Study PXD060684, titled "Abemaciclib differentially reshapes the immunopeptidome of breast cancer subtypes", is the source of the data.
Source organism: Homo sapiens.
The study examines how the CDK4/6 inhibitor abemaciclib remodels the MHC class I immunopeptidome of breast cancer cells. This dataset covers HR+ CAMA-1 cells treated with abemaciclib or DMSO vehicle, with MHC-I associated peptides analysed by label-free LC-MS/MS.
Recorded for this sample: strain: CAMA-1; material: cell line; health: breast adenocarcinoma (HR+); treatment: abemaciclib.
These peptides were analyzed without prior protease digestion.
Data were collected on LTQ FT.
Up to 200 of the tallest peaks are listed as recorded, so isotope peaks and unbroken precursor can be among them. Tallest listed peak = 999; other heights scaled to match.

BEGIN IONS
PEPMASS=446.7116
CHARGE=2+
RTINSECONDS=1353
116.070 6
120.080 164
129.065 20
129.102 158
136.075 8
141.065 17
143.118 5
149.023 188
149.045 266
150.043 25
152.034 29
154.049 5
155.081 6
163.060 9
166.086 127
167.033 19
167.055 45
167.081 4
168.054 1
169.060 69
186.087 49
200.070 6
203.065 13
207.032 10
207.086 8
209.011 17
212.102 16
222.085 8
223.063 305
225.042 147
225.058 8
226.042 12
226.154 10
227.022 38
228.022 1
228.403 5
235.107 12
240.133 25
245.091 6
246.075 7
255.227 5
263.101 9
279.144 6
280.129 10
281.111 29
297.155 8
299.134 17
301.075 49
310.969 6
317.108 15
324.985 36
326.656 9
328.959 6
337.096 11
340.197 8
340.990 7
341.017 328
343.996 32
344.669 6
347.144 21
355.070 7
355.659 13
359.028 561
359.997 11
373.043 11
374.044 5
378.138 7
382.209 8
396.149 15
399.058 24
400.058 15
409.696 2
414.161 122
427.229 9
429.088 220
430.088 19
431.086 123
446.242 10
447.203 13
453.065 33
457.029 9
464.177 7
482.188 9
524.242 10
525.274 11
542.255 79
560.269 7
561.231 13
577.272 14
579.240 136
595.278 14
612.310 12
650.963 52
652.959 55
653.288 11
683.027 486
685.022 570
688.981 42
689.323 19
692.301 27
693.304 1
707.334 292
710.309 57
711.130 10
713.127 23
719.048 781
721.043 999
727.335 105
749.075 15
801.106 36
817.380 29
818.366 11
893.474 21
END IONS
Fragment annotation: 166.086 = y_1 +F, 281.111 = y_2 +D, 482.188 = y_5 +GGS, 579.240 = y_6 +P, 707.334 = y_7 +K, 186.087 = b_2 +GQ, 525.274 = b_6, 612.310 = b_7 +S, 727.335 = b_8 +D, 263.101 = y_2-18, 464.177 = y_5-18, 561.231 = y_6-18, 689.323 = y_7-18, 817.380 = y_8-18, 818.366 = y_8-17, 169.060 = b_2-17, 297.155 = b_3-17, 595.278 = b_7-17, 710.309 = b_8-17, 355.659 = b_8-17^2+, 120.080 = immonium F
Possible sequences:
1) GQKPGGSDF	very high
Modified residues: none
Molecular formula: C38H57N11O14
Precursor error: +0.0 ppm
Matched intensity: 15%
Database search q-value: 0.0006
Order not fixed by the main ion series: G1-Q2